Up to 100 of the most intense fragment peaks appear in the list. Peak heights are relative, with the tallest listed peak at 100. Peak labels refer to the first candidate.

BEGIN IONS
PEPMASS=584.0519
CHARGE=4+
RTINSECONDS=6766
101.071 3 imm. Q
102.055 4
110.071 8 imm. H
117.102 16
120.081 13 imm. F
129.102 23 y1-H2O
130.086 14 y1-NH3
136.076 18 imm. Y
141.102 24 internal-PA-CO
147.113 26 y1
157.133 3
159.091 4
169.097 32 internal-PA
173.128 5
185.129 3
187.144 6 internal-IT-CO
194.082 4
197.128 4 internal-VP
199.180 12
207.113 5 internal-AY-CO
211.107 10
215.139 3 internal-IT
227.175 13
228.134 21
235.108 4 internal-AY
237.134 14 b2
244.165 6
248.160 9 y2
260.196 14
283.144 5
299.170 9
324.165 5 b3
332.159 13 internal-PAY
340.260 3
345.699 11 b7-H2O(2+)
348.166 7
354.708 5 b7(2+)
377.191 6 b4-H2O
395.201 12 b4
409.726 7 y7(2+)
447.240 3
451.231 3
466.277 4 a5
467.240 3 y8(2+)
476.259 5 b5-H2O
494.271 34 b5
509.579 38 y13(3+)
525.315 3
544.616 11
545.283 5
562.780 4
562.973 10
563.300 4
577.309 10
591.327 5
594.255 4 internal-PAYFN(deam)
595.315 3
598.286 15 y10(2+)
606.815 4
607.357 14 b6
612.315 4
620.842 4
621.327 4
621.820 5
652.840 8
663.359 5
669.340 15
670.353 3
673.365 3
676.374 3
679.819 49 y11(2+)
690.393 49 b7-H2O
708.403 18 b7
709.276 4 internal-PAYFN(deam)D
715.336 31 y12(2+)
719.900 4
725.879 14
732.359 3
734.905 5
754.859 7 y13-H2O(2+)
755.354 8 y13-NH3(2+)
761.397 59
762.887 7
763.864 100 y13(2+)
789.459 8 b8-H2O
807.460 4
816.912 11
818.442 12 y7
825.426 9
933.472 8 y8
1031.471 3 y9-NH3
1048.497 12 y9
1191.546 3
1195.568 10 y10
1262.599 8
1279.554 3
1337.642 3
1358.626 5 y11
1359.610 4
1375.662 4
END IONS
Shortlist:
#1 VHSAVITVPAYFN(deam)DSQRQATK (prob. 0.99)
Modified residues: deamidation on N13; Calculated mass: 2332.1812 Da; Precursor error: -1.1 ppm; Intensity explained: 64%; Backbone bonds with an ion: 15 of 20; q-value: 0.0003; Stretches of unproven order: V1-H2, S15-A19

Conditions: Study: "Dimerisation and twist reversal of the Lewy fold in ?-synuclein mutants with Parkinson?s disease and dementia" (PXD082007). The sample originates from Homo sapiens. Sample details: material: brain; extract: sarkosyl-insoluble fraction; method: label-free LC-MS/MS, Q Exactive Plus. Digestion enzyme: trypsin. The experiment used HCD for fragmentation.